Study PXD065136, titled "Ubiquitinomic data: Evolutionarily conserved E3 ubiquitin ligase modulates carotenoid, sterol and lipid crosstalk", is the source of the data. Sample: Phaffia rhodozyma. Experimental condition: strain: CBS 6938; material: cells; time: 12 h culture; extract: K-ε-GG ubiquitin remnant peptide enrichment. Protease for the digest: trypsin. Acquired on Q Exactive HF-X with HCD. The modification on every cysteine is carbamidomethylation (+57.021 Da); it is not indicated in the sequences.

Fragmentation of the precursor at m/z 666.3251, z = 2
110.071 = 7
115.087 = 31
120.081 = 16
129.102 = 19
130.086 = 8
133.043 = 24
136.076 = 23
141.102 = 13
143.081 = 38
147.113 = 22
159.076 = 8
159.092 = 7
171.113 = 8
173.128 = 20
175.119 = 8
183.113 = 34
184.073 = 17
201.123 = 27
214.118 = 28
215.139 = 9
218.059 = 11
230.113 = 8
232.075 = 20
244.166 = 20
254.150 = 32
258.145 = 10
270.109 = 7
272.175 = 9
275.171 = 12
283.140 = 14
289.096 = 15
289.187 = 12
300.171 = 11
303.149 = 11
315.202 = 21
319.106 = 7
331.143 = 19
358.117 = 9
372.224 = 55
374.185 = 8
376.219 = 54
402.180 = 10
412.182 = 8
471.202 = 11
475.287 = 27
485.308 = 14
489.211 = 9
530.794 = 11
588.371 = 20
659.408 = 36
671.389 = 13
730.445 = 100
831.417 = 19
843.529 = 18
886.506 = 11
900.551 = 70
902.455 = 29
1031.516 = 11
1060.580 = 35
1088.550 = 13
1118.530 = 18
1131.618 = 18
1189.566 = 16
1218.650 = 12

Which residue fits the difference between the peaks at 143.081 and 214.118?
The separation is 71.037, consistent with alanine (A) at residue mass 71.037.

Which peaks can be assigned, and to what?
y1 +K at 147.11; y3 +PA at 315.20; y4 +G at 372.22; y5 +L at 485.31; y6 +W at 671.39; y7 +C at 831.42; y8 +A at 902.46; y10 +SE at 1118.53; y11 +A at 1189.57; b1 +(carb)-V at 143.08; b2 +A at 214.12; y1-H2O at 129.10; y1-NH3 at 130.09; y2-NH3 at 201.12; b3-H2O at 283.14; b4-H2O at 412.18; a1 at 115.09; Imm-C(cam) at 133.04; Imm-W at 159.09

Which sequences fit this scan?
(carb)-VASEACWLGPAK
Confidence: 85%
Lower-ranked matches: none

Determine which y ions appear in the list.
y1, y3, y4, y5, y6, y7, y8, y10 and y11.

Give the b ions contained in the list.
b1 and b2.